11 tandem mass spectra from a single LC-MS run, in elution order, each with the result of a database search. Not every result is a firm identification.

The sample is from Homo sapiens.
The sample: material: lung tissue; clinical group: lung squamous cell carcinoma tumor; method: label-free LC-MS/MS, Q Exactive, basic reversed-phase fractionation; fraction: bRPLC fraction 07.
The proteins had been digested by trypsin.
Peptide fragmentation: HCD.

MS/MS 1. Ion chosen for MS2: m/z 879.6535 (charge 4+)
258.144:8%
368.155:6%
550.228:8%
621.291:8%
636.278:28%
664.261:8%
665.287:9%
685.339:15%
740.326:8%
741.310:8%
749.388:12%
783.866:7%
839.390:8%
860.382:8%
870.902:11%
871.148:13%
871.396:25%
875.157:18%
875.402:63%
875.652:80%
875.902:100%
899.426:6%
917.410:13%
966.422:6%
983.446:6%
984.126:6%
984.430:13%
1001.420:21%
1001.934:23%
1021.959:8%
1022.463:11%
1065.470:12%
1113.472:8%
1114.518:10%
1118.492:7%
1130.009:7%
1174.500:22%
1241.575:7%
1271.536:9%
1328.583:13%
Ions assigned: y2-H2O = 258.144; b3-H2O = 368.155; y4 = 550.228; b10-NH3^2 = 621.291; y11^2 = 636.278; y5 = 664.261; b11-NH3^2 = 685.339; b6-H2O = 740.326; b6-NH3 = 741.310; b12-NH3^2 = 749.388; y7 = 860.382; p-H2O^4 = 875.157; p-NH3^4 = 875.402; p-NH3^4 13C = 875.652; p-NH3^4 13C2 = 875.902; b15-H2O^2 = 899.426; y8 = 917.410; b8-H2O = 983.446; b8-NH3 = 984.430; y18^2 = 1001.420; b17-NH3^2 = 1021.959; b17-NH3^2 13C = 1022.463; y19^2 = 1065.470; b9-NH3 = 1113.472; b19-NH3^2 = 1114.518; y10 = 1174.500; b10-NH3 = 1241.575; y11 = 1271.536; y12 = 1328.583
Assignment: QQEKEDKDEKKKGEDEDKGPPC[Carbamidomethyl]GPVNC[Carbamidomethyl]NEK - probable
Mods: carbamidomethylation on C22 and carbamidomethylation on C27
Share of listed intensity explained: 82%
Bonds covered: 9 of 29
Organism: Homo sapiens

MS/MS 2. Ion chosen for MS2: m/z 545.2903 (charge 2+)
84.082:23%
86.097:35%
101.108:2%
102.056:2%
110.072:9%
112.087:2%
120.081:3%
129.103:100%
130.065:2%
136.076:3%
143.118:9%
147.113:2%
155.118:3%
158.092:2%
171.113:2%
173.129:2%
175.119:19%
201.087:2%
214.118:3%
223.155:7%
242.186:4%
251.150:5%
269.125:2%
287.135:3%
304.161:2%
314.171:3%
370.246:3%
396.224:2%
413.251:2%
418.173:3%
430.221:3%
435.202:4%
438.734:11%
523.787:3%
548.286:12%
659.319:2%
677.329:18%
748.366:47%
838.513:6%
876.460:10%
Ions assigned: Imm-K-NH3 = 84.082; Imm-L/I = 86.097; Imm-K = 101.108; Imm-E = 102.056; Imm-R-NH3 = 112.087; y1-NH3 = 158.092; y1 = 175.119; internal AE = 201.087; b2 = 214.118; internal LK = 242.186; y2-NH3 = 287.135; y2 = 304.161; internal AEL = 314.171; b4-NH3 = 396.224; b4 = 413.251; y3-NH3 = 418.173; y7-NH3^2 = 430.221; y3 = 435.202; y7^2 = 438.734; y4 = 548.286; y5-H2O = 659.319; y5 = 677.329; y6 = 748.366; y7 = 876.460
Assignment: [Carbamyl]-GLKAELMER - confident
Mods: carbamylation on the N-terminus
Share of listed intensity explained: 57%
Bonds covered: 7 of 8
Organism: Homo sapiens

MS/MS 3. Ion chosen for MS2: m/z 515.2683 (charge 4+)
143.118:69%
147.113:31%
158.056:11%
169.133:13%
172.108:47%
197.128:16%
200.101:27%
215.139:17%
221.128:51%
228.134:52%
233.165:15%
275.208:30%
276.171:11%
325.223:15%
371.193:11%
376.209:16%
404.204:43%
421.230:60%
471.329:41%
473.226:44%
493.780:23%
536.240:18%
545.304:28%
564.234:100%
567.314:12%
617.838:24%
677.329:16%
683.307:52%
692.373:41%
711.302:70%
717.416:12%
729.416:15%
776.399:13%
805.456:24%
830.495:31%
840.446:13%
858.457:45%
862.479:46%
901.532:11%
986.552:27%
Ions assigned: y1 = 147.113; y2 = 275.208; internal PVK = 325.223; a3 = 376.209; b3 = 404.204; y4 = 471.329; y8^2 = 493.780; a4 = 536.240; b4 = 564.234; y9^2 = 567.314; y10^2 = 617.838; a5 = 683.307; b5 = 711.302; y6 = 729.416; y7-H2O = 840.446; y7 = 858.457; y8 = 986.552
Assignment: [Carbamyl]-RGFC[Carbamidomethyl]FITFKEEEPVKK - confident
Mods: carbamylation on the N-terminus and carbamidomethylation on C4
Share of listed intensity explained: 46%
Bonds covered: 11 of 15
Organism: Homo sapiens

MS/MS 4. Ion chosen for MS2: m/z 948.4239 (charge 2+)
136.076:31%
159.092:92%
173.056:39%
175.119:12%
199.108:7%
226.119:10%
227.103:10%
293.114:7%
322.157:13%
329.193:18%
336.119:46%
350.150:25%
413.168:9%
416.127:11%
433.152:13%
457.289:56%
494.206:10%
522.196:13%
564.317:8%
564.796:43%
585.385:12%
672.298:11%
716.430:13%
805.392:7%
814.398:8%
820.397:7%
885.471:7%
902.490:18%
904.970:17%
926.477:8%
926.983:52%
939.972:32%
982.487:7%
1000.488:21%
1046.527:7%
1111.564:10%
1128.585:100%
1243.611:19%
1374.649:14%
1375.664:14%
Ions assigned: Imm-Y = 136.076; Imm-W = 159.092; b1 = 173.056; internal PE-CO = 199.108; internal PE = 227.103; internal YW-CO = 322.157; b2 = 336.119; internal YW = 350.150; internal PEGE = 413.168; internal WMD = 433.152; y4 = 457.289; a3 = 494.206; b3 = 522.196; y10^2 = 564.796; y5 = 585.385; internal PEGEMK = 672.298; y6 = 716.430; y8 = 902.490; y10-NH3 = 1111.564; y10 = 1128.585; y11 = 1243.611; y12 = 1374.649; y12 13C = 1375.664
Assignment: [Carbamyl]-EYWMDPEGEMKPGRK - confident
Mods: carbamylation on the N-terminus
Share of listed intensity explained: 72%
Bonds covered: 9 of 14
Organism: Homo sapiens

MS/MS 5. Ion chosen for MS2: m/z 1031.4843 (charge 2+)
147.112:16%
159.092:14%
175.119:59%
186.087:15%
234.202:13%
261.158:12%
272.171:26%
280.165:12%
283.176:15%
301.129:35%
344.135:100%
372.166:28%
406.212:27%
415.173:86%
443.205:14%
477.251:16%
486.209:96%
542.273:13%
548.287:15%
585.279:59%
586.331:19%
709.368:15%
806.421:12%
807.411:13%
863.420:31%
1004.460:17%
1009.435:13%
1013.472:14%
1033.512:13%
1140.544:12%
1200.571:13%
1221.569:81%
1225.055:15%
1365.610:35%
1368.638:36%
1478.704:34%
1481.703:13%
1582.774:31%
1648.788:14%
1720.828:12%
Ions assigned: y1 = 147.112; Imm-W = 159.092; y3 = 406.212; y4 = 477.251; y5 = 548.287; y7 = 863.420; y12 = 1365.610; b12-NH3 = 1368.638; y13 = 1478.704; y15 = 1648.788
Assignment: [Acetyl]-YHAAVLTNSAEWEAAC[Carbamidomethyl]VK - probable
Mods: acetylation on the N-terminus and carbamidomethylation on C16
Share of listed intensity explained: 21%
Bonds covered: 8 of 17
Organism: Homo sapiens

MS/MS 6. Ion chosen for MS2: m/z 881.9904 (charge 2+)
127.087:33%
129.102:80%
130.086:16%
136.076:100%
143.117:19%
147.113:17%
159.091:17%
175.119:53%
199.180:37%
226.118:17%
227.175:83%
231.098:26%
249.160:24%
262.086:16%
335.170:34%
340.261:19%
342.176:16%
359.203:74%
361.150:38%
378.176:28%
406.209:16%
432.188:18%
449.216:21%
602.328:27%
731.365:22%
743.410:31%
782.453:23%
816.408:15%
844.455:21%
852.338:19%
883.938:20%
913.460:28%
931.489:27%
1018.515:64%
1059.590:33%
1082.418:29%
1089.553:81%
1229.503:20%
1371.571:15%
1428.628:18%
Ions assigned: Imm-Y = 136.076; y1 = 175.119; a2 = 199.180; b2 = 227.175; internal YK[Carbamyl] = 335.170; b3 = 340.261; y3-NH3 = 342.176; y3 = 359.203; internal YK[Carbamyl]A = 406.209; y6 = 602.328; y7 = 731.365; y8 = 844.455; y9-H2O = 913.460; y9 = 931.489; y10 = 1018.515; y11 = 1089.553
Assignment: LLIYK[Carbamyl]ASSLESGVPSR - likely; or [Carbamyl]-LLIYKASSLESGVPSR - unlikely
Organism: Homo sapiens

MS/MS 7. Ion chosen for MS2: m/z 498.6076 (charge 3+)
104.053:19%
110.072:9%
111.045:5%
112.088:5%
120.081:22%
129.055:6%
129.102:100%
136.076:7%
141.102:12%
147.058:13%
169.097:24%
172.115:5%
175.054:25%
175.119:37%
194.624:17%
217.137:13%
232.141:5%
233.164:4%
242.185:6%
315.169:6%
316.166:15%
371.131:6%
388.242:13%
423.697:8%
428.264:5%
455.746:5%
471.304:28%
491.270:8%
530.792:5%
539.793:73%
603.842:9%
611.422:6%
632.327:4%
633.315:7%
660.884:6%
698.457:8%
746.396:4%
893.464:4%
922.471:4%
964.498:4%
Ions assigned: Imm-M = 104.053; Imm-R-NH3 = 112.088; Imm-F = 120.081; internal PA-CO = 141.102; a1 = 147.058; internal PA = 169.097; b1 = 175.054; y1 = 175.119; y3^2 = 194.624; internal LK = 242.185; internal PAF = 316.166; y3 = 388.242; y7^2 = 455.746; y8^2 = 491.270; y9-H2O^2 = 530.792; y9^2 = 539.793; y10^2 = 603.842; y5-H2O = 632.327; y5-NH3 = 633.315; y6-NH3 = 746.396; y7-NH3 = 893.464; y8-NH3 = 964.498
Assignment: [Carbamyl]-MLKPAFIFDGRR - confident
Mods: carbamylation on the N-terminus
Share of listed intensity explained: 59%
Bonds covered: 7 of 11
Organism: Homo sapiens

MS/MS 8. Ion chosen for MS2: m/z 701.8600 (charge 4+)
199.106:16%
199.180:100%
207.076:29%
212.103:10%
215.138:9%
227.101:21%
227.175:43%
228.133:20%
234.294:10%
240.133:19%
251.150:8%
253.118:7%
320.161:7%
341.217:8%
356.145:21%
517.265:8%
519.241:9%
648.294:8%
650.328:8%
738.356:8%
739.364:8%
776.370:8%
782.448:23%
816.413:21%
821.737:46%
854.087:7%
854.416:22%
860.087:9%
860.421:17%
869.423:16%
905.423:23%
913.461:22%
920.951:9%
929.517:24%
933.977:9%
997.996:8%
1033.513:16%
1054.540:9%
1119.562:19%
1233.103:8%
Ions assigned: internal PE-CO = 199.106; a2 = 199.180; internal NP = 212.103; internal PE = 227.101; b2 = 227.175; internal LN = 228.133; b3 = 341.217; internal PEE = 356.145; y8^2 = 517.265; y4 = 519.241; y5 = 648.294; y12^2 = 738.356; y6 = 776.370; y20^3 = 821.737; y14-H2O^2 = 860.421; y14^2 = 869.423; y7 = 905.423; y16^2 = 997.996; y8 = 1033.513; y17^2 = 1054.540
Assignment: ILNPEEIEKYVAEIEKEKEENEK at M+1 - likely; or ILN[Deamidated]PEEIEKYVAEIEKEKEENEK - unlikely
Organism: Homo sapiens

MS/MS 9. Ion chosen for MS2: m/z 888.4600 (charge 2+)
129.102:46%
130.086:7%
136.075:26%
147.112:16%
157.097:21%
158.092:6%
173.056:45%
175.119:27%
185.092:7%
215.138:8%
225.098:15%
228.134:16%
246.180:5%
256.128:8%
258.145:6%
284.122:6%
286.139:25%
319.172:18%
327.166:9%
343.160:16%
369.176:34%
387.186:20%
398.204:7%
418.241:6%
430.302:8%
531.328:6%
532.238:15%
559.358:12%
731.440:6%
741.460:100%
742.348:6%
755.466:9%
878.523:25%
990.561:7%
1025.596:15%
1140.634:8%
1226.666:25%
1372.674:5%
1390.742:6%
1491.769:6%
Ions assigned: Imm-Y = 136.075; y1-NH3 = 158.092; b1 = 173.056; y1 = 175.119; internal LT = 215.138; a2 = 258.145; b2 = 286.139; y3 = 319.172; b3-H2O = 369.176; b3 = 387.186; y4 = 418.241; y5 = 531.328; b4-H2O = 532.238; y7 = 741.460; y8 = 878.523; y9 = 1025.596; y11 = 1226.666
Assignment: [Carbamyl]-ELTYSNFHPLLVSGR - confident
Mods: carbamylation on the N-terminus
Share of listed intensity explained: 62%
Bonds covered: 11 of 14
Organism: Homo sapiens

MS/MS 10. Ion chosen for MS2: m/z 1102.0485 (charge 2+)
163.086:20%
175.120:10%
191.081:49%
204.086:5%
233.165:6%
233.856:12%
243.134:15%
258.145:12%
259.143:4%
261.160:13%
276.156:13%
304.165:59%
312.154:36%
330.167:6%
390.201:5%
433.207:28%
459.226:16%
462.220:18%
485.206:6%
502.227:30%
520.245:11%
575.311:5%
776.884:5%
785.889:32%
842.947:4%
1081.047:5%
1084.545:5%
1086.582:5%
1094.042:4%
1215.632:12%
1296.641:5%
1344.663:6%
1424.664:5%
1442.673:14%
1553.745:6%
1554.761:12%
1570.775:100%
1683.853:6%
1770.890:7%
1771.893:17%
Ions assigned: a1 = 163.086; b1 = 191.081; internal LE = 243.134; y2-H2O = 258.145; y2 = 276.156; b2 = 304.165; internal LES-H2O = 312.154; internal LES = 330.167; b3 = 433.207; y4 = 462.220; b4-H2O = 502.227; b4 = 520.245; y5 = 575.311; y13-H2O^2 = 776.884; y13^2 = 785.889; y9 = 1086.582; y10 = 1215.632; y11 = 1344.663; y13-NH3 = 1553.745; y13 = 1570.775; y14 = 1683.853; y15 = 1770.890
Assignment: [Carbamyl]-FLESLPEEEQQRVLGEEK - confident
Mods: carbamylation on the N-terminus
Share of listed intensity explained: 76%
Bonds covered: 11 of 17
Organism: Homo sapiens

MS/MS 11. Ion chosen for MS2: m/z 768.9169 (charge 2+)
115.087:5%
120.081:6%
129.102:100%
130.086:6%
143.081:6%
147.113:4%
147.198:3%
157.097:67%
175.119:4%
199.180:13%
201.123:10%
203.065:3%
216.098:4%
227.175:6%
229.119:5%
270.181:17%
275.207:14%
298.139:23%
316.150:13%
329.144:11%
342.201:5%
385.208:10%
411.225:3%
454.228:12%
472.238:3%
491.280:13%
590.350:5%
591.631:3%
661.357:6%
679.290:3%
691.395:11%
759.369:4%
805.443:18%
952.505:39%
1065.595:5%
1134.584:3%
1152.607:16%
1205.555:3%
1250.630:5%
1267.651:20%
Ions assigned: Imm-F = 120.081; a1 = 129.102; y1-NH3 = 130.086; y1 = 147.113; b1 = 157.097; internal SL = 201.123; internal DS = 203.065; internal NT = 216.098; internal ID = 229.119; b2 = 270.181; y2 = 275.207; internal IDS-H2O = 298.139; internal IDS = 316.150; b3 = 385.208; b4-H2O = 454.228; b4 = 472.238; y4 = 491.280; y5 = 590.350; y6 = 691.395; y7 = 805.443; y8 = 952.505; y9 = 1065.595; y11-NH3 = 1250.630; y11 = 1267.651
Assignment: [Carbamyl]-IIDSLFNTVTDKK - confident
Mods: carbamylation on the N-terminus
Share of listed intensity explained: 81%
Bonds covered: 11 of 12
Organism: Homo sapiens